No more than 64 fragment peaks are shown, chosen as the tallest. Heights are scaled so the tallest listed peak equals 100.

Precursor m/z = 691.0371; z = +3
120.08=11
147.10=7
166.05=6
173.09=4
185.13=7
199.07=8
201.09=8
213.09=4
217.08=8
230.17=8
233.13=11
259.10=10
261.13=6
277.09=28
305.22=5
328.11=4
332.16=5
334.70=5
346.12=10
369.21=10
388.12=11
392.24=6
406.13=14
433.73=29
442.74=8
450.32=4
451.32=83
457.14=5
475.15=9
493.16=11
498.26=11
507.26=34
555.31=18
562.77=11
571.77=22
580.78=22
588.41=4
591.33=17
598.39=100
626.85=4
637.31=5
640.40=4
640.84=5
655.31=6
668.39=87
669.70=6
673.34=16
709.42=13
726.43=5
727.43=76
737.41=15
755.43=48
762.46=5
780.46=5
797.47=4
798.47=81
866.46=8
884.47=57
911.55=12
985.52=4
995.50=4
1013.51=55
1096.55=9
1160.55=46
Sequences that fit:
1. [+304.2071]-SYLSEEM[+15.9949]IAEFK[+304.2071], high, 99%
Molecular formula: C81[13C]14H149N15[15N]4O29S; Calculated monoisotopic mass: 2070.0840 Da; Explained intensity: 77%; Cleavages seen: 11 of 11; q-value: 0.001; Taxon: Homo sapiens; Precursor neutral mass: 2070.089 Da; Stretches of unproven order: none
Ions assigned:
  120.08 imm. F
  173.09 int AE-CO
  185.13 int IA
  199.07 int SE-H2O
  201.09 int AE
  217.08 int SE
  233.13 int M[+15.9949]I-CO
  259.10 int EE
  261.13 int M[+15.9949]I
  277.09 int EM[+15.9949]
  305.22 tag ion
  328.11 int SEE-H2O
  332.16 int M[+15.9949]IA
  346.12 int SEE
  388.12 int EEM[+15.9949]-H2O
  392.24 b1
  406.13 int EEM[+15.9949]
  451.32 y1
  493.16 int SEEM[+15.9949]
  555.31 b2
  598.39 y2
  640.40 a3
  668.39 b3
  669.70 prec-CH4SO+++
  709.42 y3-H2O
  727.43 y3
  737.41 b4-H2O
  755.43 b4
  780.46 y4-H2O
  798.47 y4
  866.46 b5-H2O
  884.47 b5
  911.55 y5
  985.52 a6
  995.50 b6-H2O
  1013.51 b6
  1096.55 b7-CH4SO
  1160.55 b7

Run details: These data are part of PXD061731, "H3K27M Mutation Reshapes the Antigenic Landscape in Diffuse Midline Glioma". Organism: Homo sapiens. Recorded for this sample: strain: BT245; material: cells; genotype: H3K27M mutant (parental); health: diffuse midline glioma, H3K27-altered; treatment: untreated; medium: tumour stem medium; extract: HLA class I immunoprecipitation (W6/32). Proteins were digested with trypsin. The peptide ions were fragmented by HCD; the mass spectrometer was Orbitrap Exploris 480.